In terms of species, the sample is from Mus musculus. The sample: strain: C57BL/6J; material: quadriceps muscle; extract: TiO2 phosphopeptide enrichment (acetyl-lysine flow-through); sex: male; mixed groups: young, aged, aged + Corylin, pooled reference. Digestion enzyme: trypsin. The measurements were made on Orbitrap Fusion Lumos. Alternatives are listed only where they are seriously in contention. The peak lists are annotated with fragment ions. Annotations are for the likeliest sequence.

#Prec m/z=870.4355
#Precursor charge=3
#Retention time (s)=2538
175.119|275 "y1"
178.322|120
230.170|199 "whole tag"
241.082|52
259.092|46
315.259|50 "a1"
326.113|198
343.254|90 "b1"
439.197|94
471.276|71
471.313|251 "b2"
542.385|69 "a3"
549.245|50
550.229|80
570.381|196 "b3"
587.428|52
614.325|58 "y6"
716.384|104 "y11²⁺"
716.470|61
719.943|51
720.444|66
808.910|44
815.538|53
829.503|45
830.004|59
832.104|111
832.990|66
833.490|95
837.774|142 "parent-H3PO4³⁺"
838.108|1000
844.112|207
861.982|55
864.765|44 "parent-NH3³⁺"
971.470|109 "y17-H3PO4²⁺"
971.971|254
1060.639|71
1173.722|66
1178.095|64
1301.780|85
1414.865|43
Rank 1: (tmt)-LQVPGGDS(ph)DEETK(tmt)TPSASPR [70%]; else (tmt)-LQVPGGDSDEETK(tmt)T(ph)PSASPR [15%]; else something unlisted [15%]
These differ only in where the modification sits.
Taxon: Mus musculus; Observed mass: 2608.285 Da